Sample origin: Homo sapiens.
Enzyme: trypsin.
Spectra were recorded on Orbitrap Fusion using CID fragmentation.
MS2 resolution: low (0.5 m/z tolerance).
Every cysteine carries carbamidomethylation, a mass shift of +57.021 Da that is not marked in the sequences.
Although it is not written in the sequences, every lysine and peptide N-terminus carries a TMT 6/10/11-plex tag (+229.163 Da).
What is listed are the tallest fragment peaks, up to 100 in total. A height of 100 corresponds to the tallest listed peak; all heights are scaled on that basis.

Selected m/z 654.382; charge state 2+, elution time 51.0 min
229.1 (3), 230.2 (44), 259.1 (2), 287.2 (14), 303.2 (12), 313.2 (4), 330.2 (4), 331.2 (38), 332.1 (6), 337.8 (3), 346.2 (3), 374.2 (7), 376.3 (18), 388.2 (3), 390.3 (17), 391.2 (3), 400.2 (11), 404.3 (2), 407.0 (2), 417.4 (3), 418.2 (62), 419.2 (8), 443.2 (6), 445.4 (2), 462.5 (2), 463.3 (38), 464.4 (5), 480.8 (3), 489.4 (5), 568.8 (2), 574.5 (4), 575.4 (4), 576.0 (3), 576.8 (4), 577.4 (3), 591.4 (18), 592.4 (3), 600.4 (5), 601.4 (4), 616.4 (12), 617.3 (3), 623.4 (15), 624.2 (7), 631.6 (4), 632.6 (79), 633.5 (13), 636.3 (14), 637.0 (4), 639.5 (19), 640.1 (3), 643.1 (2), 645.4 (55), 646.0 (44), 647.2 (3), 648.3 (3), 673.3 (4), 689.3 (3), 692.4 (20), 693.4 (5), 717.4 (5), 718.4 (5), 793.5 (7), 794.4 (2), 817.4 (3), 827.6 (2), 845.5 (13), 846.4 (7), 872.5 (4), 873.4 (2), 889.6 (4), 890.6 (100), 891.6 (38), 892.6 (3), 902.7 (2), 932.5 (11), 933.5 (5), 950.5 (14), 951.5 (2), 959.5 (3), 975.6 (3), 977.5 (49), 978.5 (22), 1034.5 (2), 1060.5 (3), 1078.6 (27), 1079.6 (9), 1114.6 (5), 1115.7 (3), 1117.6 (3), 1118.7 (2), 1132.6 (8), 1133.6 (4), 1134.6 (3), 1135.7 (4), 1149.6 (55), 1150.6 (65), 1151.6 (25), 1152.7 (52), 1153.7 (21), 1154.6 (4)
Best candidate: TSPTTQSK
Confidence in the match: 0.99
Not ruled out: nothing close
Molecular formula: C50[13C]8H100N12[15N]2O19
Calculated mass: 1306.7498 Da
Matched intensity: 46%
Cleavages seen: 7 of 7
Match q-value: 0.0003
Organism: Homo sapiens
Order not fixed by the main ion series: none
Fragment matches:
ion	m/z
y1 +K	376.3
y2 +S	463.3
y3 +Q	591.4
y4 +T	692.4
y5 +T	793.5
y6 +P	890.6
y7 +S	977.5
b1 +T	331.2
b2 +S	418.2
b4 +PT	616.4
b5 +T	717.4
b6 +Q	845.5
b7 +S	932.5
y6-H2O	872.5
y7-H2O	959.5
b2-H2O	400.2
a1	303.2
a2	390.3
a6	817.4
precursor-H2O^2	645.4
b2 M+1	419.2
y2 M+1	464.4
y3 M+1	592.4
b4 M+1	617.3
y4 M+1	693.4
y5 M+1	794.4
b6 M+1	846.4
y6 M+1	891.6
b7 M+1	933.5
y7 M+1	978.5